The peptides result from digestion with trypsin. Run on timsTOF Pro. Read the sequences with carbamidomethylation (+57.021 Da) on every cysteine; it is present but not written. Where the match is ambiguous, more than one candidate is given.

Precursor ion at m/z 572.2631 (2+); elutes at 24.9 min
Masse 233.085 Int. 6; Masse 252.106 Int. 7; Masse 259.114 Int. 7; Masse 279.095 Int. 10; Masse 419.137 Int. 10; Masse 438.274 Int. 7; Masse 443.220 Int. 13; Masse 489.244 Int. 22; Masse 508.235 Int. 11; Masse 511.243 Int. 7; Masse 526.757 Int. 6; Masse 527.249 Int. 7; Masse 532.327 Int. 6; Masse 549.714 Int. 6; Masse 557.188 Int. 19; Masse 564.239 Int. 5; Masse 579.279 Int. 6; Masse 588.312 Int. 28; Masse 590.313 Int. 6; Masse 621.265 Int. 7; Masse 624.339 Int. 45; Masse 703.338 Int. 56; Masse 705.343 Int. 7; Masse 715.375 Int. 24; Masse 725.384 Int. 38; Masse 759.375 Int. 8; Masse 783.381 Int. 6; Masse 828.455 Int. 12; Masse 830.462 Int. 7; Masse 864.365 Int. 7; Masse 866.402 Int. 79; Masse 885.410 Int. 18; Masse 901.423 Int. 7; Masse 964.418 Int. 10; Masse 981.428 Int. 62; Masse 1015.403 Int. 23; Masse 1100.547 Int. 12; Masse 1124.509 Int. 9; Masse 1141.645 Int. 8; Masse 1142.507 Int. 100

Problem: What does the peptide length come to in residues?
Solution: It has 9 residues.

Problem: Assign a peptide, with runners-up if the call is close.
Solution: [-17.0265]-QFCTGEYKK
Chance of being right: 99%

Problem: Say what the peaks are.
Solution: 419.137 b3, 438.274 y3, 508.235 y8-NH3 2+, 624.339 y5, 725.384 y6, 885.410 y7
Probably mixed in: YDYDVNEAR, charge 2, m/z 572.75; its peaks: 489.244 y4, 557.188 b4, 588.312 y5, 703.338 y6, 866.402 y7, 981.428 y8